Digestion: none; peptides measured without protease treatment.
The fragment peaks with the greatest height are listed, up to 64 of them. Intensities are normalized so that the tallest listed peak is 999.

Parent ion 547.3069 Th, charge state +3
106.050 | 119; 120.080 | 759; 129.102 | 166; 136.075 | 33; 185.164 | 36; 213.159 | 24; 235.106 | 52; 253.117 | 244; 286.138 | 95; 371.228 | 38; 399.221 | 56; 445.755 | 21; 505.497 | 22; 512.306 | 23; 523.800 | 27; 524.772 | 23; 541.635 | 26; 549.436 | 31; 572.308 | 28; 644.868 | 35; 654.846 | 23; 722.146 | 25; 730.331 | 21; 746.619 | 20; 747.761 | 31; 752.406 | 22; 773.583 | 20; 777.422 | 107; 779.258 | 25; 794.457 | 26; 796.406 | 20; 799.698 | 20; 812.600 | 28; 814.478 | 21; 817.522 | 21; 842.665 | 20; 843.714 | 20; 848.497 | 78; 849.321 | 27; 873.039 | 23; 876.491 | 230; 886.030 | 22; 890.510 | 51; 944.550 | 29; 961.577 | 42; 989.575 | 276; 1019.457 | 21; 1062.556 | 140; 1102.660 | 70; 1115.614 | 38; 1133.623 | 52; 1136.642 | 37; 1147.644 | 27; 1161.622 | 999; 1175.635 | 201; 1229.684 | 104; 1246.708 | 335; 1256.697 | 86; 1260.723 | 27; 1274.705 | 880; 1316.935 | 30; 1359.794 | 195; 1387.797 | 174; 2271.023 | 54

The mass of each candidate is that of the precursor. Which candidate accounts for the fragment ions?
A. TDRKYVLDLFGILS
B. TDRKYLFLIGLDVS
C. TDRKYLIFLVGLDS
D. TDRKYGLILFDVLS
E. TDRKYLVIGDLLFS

Answer: E

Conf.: 99%
Annotated peaks: 106.050 (y1), 120.080 (imm(F)), 136.075 (imm(Y)), 185.164 (int. LV-CO), 213.159 (int. LV), 235.106 (y2-H2O), 253.117 (y2), 286.138 (int. IGD), 399.221 (int. IGDL), 523.800 (b9++), 541.635 (p-NH3+++), 572.308 (b10-H2O++), 777.422 (b6), 848.497 (a7), 876.491 (b7), 961.577 (a8), 989.575 (b8), 1133.623 (a10), 1161.622 (b10), 1246.708 (a11), 1256.697 (b11-H2O), 1274.705 (b11), 1359.794 (a12), 1387.797 (b12)